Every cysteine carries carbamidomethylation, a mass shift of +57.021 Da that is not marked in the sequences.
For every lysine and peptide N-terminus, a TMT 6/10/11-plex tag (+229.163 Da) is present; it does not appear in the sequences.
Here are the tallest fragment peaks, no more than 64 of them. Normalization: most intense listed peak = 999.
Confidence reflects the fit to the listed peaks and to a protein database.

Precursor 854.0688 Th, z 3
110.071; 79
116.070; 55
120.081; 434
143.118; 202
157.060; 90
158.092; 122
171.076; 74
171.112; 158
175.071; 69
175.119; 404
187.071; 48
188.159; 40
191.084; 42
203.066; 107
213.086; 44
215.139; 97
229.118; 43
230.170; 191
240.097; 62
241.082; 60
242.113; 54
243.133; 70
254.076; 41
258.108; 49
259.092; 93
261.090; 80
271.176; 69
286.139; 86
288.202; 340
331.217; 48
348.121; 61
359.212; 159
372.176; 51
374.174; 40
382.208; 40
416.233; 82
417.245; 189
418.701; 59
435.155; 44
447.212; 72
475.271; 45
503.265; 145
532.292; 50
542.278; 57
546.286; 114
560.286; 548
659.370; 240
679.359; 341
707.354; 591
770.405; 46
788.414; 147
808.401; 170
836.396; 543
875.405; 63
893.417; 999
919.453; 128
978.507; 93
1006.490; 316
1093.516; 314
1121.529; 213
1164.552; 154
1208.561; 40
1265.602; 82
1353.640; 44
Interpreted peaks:
mz,ion
175.119,y1
288.202,y2
417.245,y3
546.286,y4
659.370,y5
788.414,y6
919.453,y7
1093.516,y9
1164.552,y10
1265.602,y11
359.212,b1
416.233,b2
503.265,b3
560.286,b4
707.354,b5
836.396,b6
893.417,b7
1121.529,b9
1208.561,b10
158.092,y1-NH3
271.176,y2-NH3
770.405,y6-H2O
542.278,b4-H2O
875.405,b7-H2O
331.217,a1
475.271,a3
532.292,a4
679.359,a5
808.401,a6
143.118,int(GL-CO)
157.060,int(SS-H2O)
171.112,int(GL)
175.071,int(SS)
187.071,int(EG)
203.066,int(DS)
215.139,int(EL-CO)
229.118,int(LD)
241.082,int(EE-H2O)
243.133,int(EL)
259.092,int(EE)
261.090,int(ME)
286.139,int(GLD)
348.121,int(SME)
372.176,int(ELE)
374.174,int(MEL)
435.155,int(SSME)
120.081,immonium F
230.170,intact tag
Sequence: EGSGFEGLDSSTASSMELEELR
Reliability: 99%
PTMs: only the fixed ones; Theoretical neutral mass: 2559.1849 Da; Mass error: -0.1 ppm; Matched intensity: 88%; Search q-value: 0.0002; Protein match: Golgin subfamily A member 5 (GOLGA5, Q8TBA6); Residues: 451-472; Neutral mass: 2559.185 Da; Stretches of unproven order: L8-D9

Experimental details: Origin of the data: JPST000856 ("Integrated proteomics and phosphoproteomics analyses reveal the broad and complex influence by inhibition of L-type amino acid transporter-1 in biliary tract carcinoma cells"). The sample analysed here came from Homo sapiens. Experimental condition: strain: KKU-100; material: biliary tract cancer cells; extract: whole proteome. The proteins were cleaved with trypsin. Data acquired on Q Exactive.